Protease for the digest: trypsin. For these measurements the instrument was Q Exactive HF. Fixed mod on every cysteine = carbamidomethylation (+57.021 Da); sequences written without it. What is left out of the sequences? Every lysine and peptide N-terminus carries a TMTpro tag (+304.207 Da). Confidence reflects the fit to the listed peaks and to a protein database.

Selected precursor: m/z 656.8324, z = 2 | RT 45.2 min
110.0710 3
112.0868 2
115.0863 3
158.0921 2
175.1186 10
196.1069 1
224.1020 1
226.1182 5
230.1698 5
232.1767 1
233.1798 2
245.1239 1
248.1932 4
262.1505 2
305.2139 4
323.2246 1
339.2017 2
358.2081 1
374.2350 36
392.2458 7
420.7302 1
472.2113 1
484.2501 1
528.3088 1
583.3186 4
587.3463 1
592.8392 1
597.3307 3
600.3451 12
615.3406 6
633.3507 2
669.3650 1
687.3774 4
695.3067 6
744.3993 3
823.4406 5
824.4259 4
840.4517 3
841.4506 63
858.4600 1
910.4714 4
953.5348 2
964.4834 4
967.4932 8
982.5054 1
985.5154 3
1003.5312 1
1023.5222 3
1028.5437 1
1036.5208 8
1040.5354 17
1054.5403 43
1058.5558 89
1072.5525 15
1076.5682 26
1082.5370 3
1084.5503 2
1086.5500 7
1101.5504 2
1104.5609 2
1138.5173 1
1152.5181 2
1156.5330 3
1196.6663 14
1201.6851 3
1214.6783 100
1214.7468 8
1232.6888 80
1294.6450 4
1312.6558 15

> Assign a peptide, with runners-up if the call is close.
S(+79.97)PGSPQLSR
Certainty: near certain

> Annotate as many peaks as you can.
175.12 -> y1, 262.15 -> y2, 600.35 -> y5, 687.38 -> y6, 744.40 -> y7, 841.45 -> y8, 472.21 -> b1, 158.09 -> y1-NH3, 245.12 -> y2-NH3, 358.21 -> y3-NH3, 583.32 -> y5-NH3, 669.37 -> y6-H2O, 823.44 -> y8-H2O, 824.43 -> y8-NH3, 528.31 -> b3-H3PO4, 615.34 -> b4-H3PO4, 695.31 -> b4-H2O, 840.45 -> b6-H3PO4, 953.53 -> b7-H3PO4, 1312.66 -> precursor, 112.09 -> Imm-R-NH3, 305.21 -> cleaved tag

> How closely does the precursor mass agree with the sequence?
Referenced to the computed m/z of 656.8327, the error is -0.5 ppm.

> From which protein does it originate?
Synapsin-3 (Syn3, O70441), residues 480 to 488.

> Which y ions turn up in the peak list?
y1, y2, y5, y6, y7 and y8.